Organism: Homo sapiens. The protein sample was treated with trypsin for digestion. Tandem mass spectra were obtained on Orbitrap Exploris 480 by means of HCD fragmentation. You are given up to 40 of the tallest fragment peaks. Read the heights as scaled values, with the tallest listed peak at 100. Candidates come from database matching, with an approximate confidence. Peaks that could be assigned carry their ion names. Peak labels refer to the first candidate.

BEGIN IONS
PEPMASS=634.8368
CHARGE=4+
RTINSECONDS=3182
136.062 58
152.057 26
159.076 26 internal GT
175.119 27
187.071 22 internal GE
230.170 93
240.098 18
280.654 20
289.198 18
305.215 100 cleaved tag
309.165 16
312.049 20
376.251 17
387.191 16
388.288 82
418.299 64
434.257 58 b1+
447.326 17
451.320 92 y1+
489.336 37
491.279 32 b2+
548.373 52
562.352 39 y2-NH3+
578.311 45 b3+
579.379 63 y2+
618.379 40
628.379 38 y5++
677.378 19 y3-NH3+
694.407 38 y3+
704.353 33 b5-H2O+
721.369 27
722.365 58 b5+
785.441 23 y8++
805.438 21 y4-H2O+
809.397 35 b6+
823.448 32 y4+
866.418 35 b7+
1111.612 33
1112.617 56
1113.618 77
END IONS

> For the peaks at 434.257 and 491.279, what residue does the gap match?
The difference is 57.022, which corresponds to glycine (G), residue mass 57.021.

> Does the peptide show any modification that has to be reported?
Yes, a TMTpro tag on the N-terminus, a TMTpro tag on K12 and a TMTpro tag on K16.

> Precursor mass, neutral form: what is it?
2535.318 Da, which is the difference m/z − 1.00728 multiplied by 4.

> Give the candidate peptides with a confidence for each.
(tmtpro)-EGSGSSGTGEQK(tmtpro)EDQK(tmtpro) (99%)

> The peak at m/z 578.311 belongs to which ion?
mz=578.311; ion=b3+; description=the first 3 residues (EGS), charge 1+